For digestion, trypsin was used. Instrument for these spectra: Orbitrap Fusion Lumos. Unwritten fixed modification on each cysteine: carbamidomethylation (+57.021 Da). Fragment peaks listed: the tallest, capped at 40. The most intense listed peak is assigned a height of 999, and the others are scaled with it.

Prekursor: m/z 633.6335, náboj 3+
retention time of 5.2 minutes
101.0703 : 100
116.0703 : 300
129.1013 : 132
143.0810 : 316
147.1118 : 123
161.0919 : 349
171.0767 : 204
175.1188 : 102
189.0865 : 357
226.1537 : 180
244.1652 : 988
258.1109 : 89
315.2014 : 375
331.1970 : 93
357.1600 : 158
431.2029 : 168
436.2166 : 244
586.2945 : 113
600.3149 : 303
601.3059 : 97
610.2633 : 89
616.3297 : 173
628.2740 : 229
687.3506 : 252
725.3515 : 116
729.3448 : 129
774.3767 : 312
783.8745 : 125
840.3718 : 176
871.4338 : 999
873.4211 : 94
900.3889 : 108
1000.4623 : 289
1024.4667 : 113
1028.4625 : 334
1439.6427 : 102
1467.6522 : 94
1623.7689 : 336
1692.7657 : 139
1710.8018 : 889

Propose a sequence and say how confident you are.
STSGPRPGCQPSSPCVPK [99%]

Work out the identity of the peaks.
147.11 [y1] | 244.17 [y2] | 600.31 [y5] | 687.35 [y6] | 774.38 [y7] | 871.43 [y8] | 436.22 [y8^2] | 783.87 [y14^2] | 1623.77 [y15] | 1710.80 [y16] | 189.09 [b2] | 586.29 [b6] | 900.39 [b9] | 1028.46 [b10] | 129.10 [y1-18] | 226.15 [y2-18] | 1692.77 [y16-18] | 171.08 [b2-18] | 258.11 [b3-18] | 161.09 [a2] | 1000.46 [a10] | 357.16 [int. PCV] | 628.27 [int. PSSPCV] | 101.07 [Q immonium]

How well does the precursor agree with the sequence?
Computed m/z 633.6331, giving +0.6 ppm error.

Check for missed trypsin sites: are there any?
No missed sites.

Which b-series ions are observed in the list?
b2, b6, b9 and b10.